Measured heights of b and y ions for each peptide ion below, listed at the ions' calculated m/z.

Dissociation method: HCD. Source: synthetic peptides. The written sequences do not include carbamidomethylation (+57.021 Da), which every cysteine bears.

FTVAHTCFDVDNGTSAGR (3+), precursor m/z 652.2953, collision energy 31
175.119 24 y_1
232.140 12 y_2
249.123 33 b_2
303.178 18 y_3
390.210 64 y_4
482.721 5 b_8^2
491.257 32 y_5
540.234 29 b_9^2
548.279 80 y_6
556.288 11 b_5
647.282 5 b_11^2
657.336 16 b_6
662.322 76 y_7
768.828 7 y_14^2
777.349 100 y_8
817.366 19 b_7
853.881 6 y_16^2
876.417 18 y_9
904.405 12 y_17^2
964.435 9 b_8
991.444 13 y_10
1079.462 80 b_9
1138.512 5 y_11
1178.530 8 b_10
1293.557 10 b_11
1298.543 4 y_12
1399.591 3 y_13

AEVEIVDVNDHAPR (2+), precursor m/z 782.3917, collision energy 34
175.119 8 y_1
201.087 82 b_2
272.172 29 y_2
300.155 43 b_3
343.209 17 y_3
404.707 4 y_7^2
429.198 54 b_4
462.220 5 y_8^2
480.268 75 y_4
511.754 10 y_9^2
542.282 13 b_5
568.296 8 y_10^2
595.295 7 y_5
632.818 4 y_11^2
641.350 2 b_6
682.352 8 y_12^2
709.338 28 y_6
746.873 2 y_13^2
756.377 2 b_7
808.406 47 y_7
923.433 84 y_8
1022.501 100 y_9
1135.585 40 y_10
1221.575 2 b_11
1264.628 33 y_11
1292.612 1 b_12
1363.696 7 y_12

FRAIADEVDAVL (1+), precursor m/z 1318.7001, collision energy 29
304.177 4 b_2
488.298 3 b_4
559.335 3 b_5
674.362 68 b_6
803.405 11 b_7
902.473 4 b_8
1017.500 100 b_9
1088.537 7 b_10
1187.605 12 b_11

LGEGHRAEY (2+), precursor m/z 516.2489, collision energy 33
171.113 25 b_2
182.081 24 y_1
338.164 6 y_5^2
357.177 6 b_4
366.675 19 y_6^2
425.712 25 b_8^2
431.196 22 y_7^2
459.707 73 y_8^2
538.262 25 y_4
650.337 9 b_6
675.321 24 y_5
732.342 73 y_6
861.385 30 y_7
918.406 100 y_8

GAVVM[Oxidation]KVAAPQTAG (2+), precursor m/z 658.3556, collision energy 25
228.134 20 b_3
248.124 13 y_3
473.235 80 y_5
474.238 20 b_5
534.797 7 b_11^2
544.273 33 y_6
544.792 7 y_11^2
585.321 27 b_12^2
620.840 13 b_13^2
701.401 13 b_7
772.439 40 b_8
843.476 100 b_9
989.508 13 y_10
1068.587 13 b_11

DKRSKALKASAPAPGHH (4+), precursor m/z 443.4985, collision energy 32
156.077 33 y_1
224.109 45 y_4^2
293.136 12 y_2
308.154 8 y_6^2
308.182 3 b_5^2
343.701 2 b_6^2
350.157 13 y_3
362.552 1 b_10^3
386.231 8 b_11^3
400.243 4 b_7^2
418.582 48 b_12^3
442.261 7 b_13^3
447.210 100 y_4
464.290 7 b_8^2
499.809 15 b_9^2
518.247 11 y_5
543.325 6 b_10^2
578.844 73 b_11^2
615.300 6 y_6
627.370 3 b_12^2
662.888 16 b_13^2
686.394 2 b_6
739.926 2 b_15^2
799.478 4 b_7
927.573 1 b_8
998.611 1 b_9